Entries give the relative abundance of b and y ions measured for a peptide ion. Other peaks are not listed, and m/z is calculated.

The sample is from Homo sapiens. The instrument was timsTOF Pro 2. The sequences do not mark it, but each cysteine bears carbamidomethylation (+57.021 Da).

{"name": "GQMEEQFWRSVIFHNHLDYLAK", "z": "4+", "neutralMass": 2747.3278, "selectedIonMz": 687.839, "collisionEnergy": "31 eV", "mz": [218.150, 317.128, 487.259, 494.297, 555.788, 609.324, 629.322, 685.864, 722.408, 859.467, 973.510, 1023.539, 1110.569, 1152.090, 1209.558, 1279.552], "abundance": [100, 30, 78, 52, 79, 23, 87, 48, 75, 59, 18, 36, 37, 66, 72, 37], "ann": ["y2", "b3", "y8++", "y4", "y9++", "y5", "y10++", "y11++", "y6", "y7", "y8", "y16++", "y9", "y18++", "b19++", "b10"]}

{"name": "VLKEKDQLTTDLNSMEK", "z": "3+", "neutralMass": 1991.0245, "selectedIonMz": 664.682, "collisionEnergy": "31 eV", "mz": [407.196, 477.785, 519.742, 528.308, 598.392, 608.271, 636.346, 692.888, 697.827, 713.419, 721.355, 749.909, 826.396, 836.382, 890.443, 923.467, 937.430, 946.985, 954.562, 1038.477, 1055.609], "abundance": [12, 95, 5, 100, 72, 29, 55, 12, 46, 32, 47, 56, 73, 49, 80, 64, 47, 32, 63, 12, 20], "ann": ["y3", "b8++", "y9++", "b9++", "b5", "y5", "b11++", "b12++", "y12++", "b6", "y6", "b13++", "y14++", "y7", "y15++", "b16++", "y8", "y16++", "b8", "y9", "b9"]}

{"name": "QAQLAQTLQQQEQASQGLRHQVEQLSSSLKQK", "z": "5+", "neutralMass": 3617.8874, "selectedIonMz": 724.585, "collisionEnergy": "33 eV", "mz": [328.162, 441.246, 512.283, 574.320, 623.854, 640.341, 690.414, 741.389, 777.446, 854.473, 890.531, 891.005, 919.516, 982.532, 983.545, 1018.589, 1027.061, 1062.580, 1147.632, 1191.130, 1367.691], "abundance": [62, 100, 46, 41, 57, 42, 12, 46, 53, 56, 31, 37, 54, 11, 28, 23, 43, 66, 24, 23, 35], "ann": ["b3", "b4", "b5", "y10++", "y11++", "b6", "y6", "b7", "y7", "b8", "y8", "y15++", "y16++", "b9", "y17++", "y9", "y18++", "y19++", "y10", "y21++", "b12"]}

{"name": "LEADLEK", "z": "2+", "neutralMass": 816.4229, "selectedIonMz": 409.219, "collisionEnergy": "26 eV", "mz": [314.171, 389.239, 504.266, 575.304, 704.346], "abundance": [58, 27, 100, 55, 70], "ann": ["b3", "y3", "y4", "y5", "y6"]}

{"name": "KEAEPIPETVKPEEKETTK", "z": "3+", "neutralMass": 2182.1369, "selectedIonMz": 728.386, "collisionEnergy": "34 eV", "mz": [458.225, 481.245, 545.293, 668.361, 863.467, 961.484, 963.507, 1094.573], "abundance": [33, 53, 41, 22, 100, 33, 35, 16], "ann": ["b4", "y8++", "y9++", "b6", "y15++", "y8", "y17++", "b10"]}

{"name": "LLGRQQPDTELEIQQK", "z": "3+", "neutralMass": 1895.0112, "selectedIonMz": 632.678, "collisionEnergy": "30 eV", "mz": [227.175, 275.171, 379.724, 397.238, 403.230, 440.298, 454.751, 494.769, 505.275, 516.314, 568.357, 569.796, 600.809, 626.338, 645.357, 690.859, 696.415, 747.402, 758.441, 806.918, 811.431, 835.429, 875.460, 887.483, 891.971, 908.495, 988.531, 1009.543, 1103.558, 1138.585, 1200.611, 1251.669], "abundance": [22, 28, 22, 21, 18, 17, 22, 29, 26, 55, 16, 44, 39, 25, 63, 34, 38, 18, 43, 32, 20, 100, 15, 26, 28, 22, 31, 23, 15, 9, 6, 15], "ann": ["b2", "y2", "y6++", "b7++", "y3", "b4", "b8++", "y8++", "b9++", "y4", "b5", "b10++", "y10++", "b11++", "y5", "b12++", "b6", "b13++", "y6", "y13++", "b14++", "y14++", "b15++", "y7", "y15++", "b8", "y8", "b9", "y9", "b10", "y10", "b11"]}

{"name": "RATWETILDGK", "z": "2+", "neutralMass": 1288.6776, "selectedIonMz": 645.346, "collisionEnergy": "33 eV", "mz": [228.146, 319.161, 329.193, 432.245, 515.273, 545.329, 644.315, 646.377, 745.363, 775.420, 858.447, 961.499, 971.531, 1062.547, 1086.558, 1133.584, 1143.579], "abundance": [67, 86, 22, 98, 57, 39, 100, 19, 78, 7, 63, 34, 29, 36, 42, 38, 38], "ann": ["b2", "y3", "b3", "y4", "b4", "y5", "b5", "y6", "b6", "y7", "b7", "y8", "b8", "y9", "b9", "y10", "b10"]}

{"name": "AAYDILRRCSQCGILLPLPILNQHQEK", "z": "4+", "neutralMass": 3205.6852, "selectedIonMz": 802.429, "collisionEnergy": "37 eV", "mz": [404.214, 448.733, 553.801, 667.835, 783.374, 803.441, 832.903, 889.445, 896.458, 945.987, 994.514, 1009.543, 1051.056, 1106.595, 1156.124, 1334.663], "abundance": [63, 45, 45, 34, 56, 58, 84, 40, 28, 100, 77, 31, 46, 56, 23, 26], "ann": ["y3", "y7++", "y9++", "b11++", "y6", "b7", "b14++", "b15++", "y7", "b16++", "b17++", "y8", "b18++", "y9", "b20++", "b11"]}

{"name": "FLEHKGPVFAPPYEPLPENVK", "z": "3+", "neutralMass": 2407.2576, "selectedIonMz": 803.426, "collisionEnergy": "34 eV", "mz": [261.160, 328.182, 398.732, 454.753, 463.253, 527.261, 528.287, 563.806, 586.320, 593.311, 612.332, 641.838, 655.356, 660.859, 677.356, 699.404, 712.378, 742.390, 750.890, 796.456, 806.912, 855.438, 908.499, 925.499, 960.506, 1010.039, 1025.028, 1055.567, 1074.560, 1088.562, 1126.604, 1131.102, 1131.583, 1185.615, 1282.668], "abundance": [16, 14, 18, 7, 24, 15, 24, 45, 11, 8, 29, 100, 8, 13, 15, 7, 17, 20, 15, 18, 15, 9, 14, 13, 14, 32, 5, 6, 8, 3, 29, 7, 11, 18, 11], "ann": ["b2", "b5++", "y7++", "b8++", "y8++", "b4", "b9++", "b10++", "y5", "y10++", "b11++", "y11++", "b5", "b12++", "y12++", "y6", "b6", "b13++", "y13++", "y7", "b14++", "b15++", "b8", "y8", "b17++", "y18++", "b18++", "b9", "y19++", "y9", "b10", "y20++", "b20++", "y10", "y11"]}